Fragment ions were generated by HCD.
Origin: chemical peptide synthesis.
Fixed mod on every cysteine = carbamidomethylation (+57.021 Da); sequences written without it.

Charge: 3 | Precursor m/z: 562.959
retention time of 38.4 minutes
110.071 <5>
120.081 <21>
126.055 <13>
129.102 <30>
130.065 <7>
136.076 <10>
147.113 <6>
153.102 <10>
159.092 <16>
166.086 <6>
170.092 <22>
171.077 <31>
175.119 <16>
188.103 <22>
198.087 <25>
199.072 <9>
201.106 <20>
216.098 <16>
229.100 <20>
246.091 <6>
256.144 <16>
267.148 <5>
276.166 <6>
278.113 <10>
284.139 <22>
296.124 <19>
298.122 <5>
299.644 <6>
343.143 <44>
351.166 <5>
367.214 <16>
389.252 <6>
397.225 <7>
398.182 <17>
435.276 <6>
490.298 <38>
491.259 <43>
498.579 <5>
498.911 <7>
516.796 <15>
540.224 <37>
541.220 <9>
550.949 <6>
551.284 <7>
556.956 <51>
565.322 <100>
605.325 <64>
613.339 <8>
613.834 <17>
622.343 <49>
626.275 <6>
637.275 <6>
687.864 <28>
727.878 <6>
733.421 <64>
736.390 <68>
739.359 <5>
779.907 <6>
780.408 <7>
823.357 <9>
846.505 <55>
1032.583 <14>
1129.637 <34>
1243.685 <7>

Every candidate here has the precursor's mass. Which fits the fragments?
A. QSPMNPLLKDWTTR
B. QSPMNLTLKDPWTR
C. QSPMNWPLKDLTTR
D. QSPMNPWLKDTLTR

Answer: D

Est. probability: 0.99
Explained peaks: immonium W = 159.092 | y1 = 175.119 | a2 = 188.103 | b2-18 = 198.087 | b2-17 = 199.072 | int PM-28 = 201.106 | b2 = 216.098 | int PM = 229.100 | int MN = 246.091 | int PW-28 = 256.144 | y2 = 276.166 | int PW = 284.139 | b3-17 = 296.124 | int PMN = 343.143 | y6^2 = 367.214 | y3 = 389.252 | int PWL = 397.225 | int NPW = 398.182 | y4 = 490.298 | y12^3 = 491.259 | y8^2 = 516.796 | b5-18 = 540.224 | precursor-18^3 = 556.956 | y9^2 = 565.322 | y5 = 605.325 | y10-18^2 = 613.339 | y10-17^2 = 613.834 | y10^2 = 622.343 | int PMNPW = 626.275 | b6-18 = 637.275 | y11^2 = 687.864 | y12-17^2 = 727.878 | y6 = 733.421 | y12^2 = 736.390 | int PMNPWL = 739.359 | y13^2 = 779.907 | y13^2 iso1 = 780.408 | b7-18 = 823.357 | y7 = 846.505 | y8 = 1032.583 | y9 = 1129.637 | y10 = 1243.685